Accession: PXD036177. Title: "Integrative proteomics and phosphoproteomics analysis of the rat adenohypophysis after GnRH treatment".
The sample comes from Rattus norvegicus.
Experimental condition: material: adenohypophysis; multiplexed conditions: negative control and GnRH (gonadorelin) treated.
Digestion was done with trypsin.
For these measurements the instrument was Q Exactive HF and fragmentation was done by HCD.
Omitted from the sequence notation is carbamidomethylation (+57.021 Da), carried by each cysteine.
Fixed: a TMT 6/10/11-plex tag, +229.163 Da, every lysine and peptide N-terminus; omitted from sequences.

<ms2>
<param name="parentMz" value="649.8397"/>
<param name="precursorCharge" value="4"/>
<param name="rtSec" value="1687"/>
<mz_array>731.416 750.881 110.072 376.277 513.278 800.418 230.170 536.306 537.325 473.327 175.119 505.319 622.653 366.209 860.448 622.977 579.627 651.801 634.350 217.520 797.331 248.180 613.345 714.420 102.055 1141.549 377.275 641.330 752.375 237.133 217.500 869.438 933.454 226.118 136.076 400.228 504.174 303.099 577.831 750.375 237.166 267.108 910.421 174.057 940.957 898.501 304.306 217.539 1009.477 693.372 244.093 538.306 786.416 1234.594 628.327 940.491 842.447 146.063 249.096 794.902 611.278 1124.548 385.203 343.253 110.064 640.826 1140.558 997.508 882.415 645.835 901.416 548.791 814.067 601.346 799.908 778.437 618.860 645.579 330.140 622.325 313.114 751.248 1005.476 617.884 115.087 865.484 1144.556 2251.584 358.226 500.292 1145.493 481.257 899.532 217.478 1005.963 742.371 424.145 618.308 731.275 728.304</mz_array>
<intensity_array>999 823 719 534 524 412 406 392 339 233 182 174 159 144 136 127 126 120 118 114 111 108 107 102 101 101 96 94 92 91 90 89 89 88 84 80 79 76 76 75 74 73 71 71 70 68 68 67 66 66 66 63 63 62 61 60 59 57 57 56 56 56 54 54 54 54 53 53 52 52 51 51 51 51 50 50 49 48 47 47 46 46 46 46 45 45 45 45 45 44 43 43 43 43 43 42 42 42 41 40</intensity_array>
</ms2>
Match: KYFQEACDVHEPEEK - 0.99
PTMs: only the fixed ones; Chemical formula: C107[13C]12H181N24[15N]3O35S; Mass error: +1.9 ppm; Share of listed intensity explained: 49%; Backbone bonds with an ion: 11 of 14; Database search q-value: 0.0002; Organism: Rattus norvegicus; Precursor neutral mass: 2595.330 Da; Order not shown by the fragments: Y2-E5
Assignments: 102.055 (imm(E)), 110.072 (imm(H)), 136.076 (imm(Y)), 230.170 (cleaved tag), 237.133 (int. VH), 249.096 (int. HE-H2O), 267.108 (int. HE), 366.209 (y4++), 376.277 (y1), 505.319 (y2), 548.791 (y7++), 577.831 (b5++), 579.627 (b10+++), 613.345 (b6++), 622.653 (b11+++), 634.350 (y3), 645.579 (prec-NH3++++), 645.835 (prec-NH3++++ 13C), 693.372 (b7++), 731.416 (y4), 742.371 (b8-NH3++), 750.881 (b8++), 800.418 (b9++), 842.447 (y5-H2O), 860.448 (y5), 933.454 (b11++), 997.508 (y6), 1005.476 (y14++)